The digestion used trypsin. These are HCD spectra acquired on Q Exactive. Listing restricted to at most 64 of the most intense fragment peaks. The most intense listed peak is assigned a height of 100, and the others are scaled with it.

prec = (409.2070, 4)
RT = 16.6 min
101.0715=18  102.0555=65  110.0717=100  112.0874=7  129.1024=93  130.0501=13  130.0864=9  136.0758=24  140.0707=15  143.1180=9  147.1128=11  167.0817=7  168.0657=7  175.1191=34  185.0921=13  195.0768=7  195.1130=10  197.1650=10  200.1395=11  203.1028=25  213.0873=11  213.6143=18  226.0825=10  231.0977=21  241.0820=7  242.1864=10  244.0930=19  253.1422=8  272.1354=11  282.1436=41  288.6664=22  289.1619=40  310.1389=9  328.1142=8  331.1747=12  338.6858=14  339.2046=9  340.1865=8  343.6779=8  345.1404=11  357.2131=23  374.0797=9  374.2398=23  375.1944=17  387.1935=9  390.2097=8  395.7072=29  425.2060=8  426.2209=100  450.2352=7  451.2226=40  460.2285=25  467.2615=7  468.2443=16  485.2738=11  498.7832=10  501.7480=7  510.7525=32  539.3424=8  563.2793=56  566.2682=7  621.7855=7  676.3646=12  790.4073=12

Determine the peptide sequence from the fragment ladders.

Precursor m/z 409.2070, charge 4+, neutral mass 1632.799 Da.

y series, C-terminal end first, starting from the mass of water plus a proton (19.018):
y1 175.1191: +156.1013 = R
y2 289.1619: +114.0428 = N
y3 426.2209: +137.0590 = H
y4 563.2793: +137.0584 = H
y5 676.3646: +113.0853 = L/I
y6 790.4073: +114.0427 = N
Step from the final y ion to the whole peptide (MH+): 843.40 = a gap, not read here

In the b series, reading runs from the N-terminus and begins at a proton (1.007):
b2 242.1864: +241.1791 = maybe K + L/I; order not shown
b3 357.2131: +115.0267 = D
b4 485.2738: +128.0607 = Q

Given the precursor mass, the b ion at 485.2738 and the y ion at 790.4073 break bonds that are 359.13 apart: a gap, not read here

These steps get as far as <241.1791>DQ<359.13>NLHHNR, leaving the gaps open. I and L are not distinguished.

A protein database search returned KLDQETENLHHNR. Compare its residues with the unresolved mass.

KL accounts for the 241.1791 gap (calc. 241.179).
ETE accounts for the 359.13 gap (calc. 359.133).
Whole peptide: calculated 1632.797 Da, measured 1632.799.

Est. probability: 99%
Peak annotations: 426.2209 = y3; 110.0717 = imm. H; 102.0555 = imm. E; 563.2793 = y4; 282.1436 = y4^2; 451.2226 = y7-H2O^2; 289.1619 = y2; 175.1191 = y1; 510.7525 = y8^2; 395.7072 = y6^2; 203.1028 = internal ET-CO; 460.2285 = y7^2; 357.2131 = b3; 231.0977 = internal ET; 244.0930 = internal DQ; 101.0715 = imm. Q; 213.6143 = y3^2; 468.2443 = b4-NH3; 338.6858 = y5^2; 790.4073 = y6; 676.3646 = y5; 485.2738 = b4; 345.1404 = internal TEN; 213.0873 = internal ET-H2O; 272.1354 = y2-NH3; 242.1864 = b2; 387.1935 = y6-NH3^2; 339.2046 = b3-H2O; 340.1865 = b3-NH3; 566.2682 = y9-H2O^2; 112.0874 = imm. R-NH3; 467.2615 = b4-H2O; 501.7480 = y8-H2O^2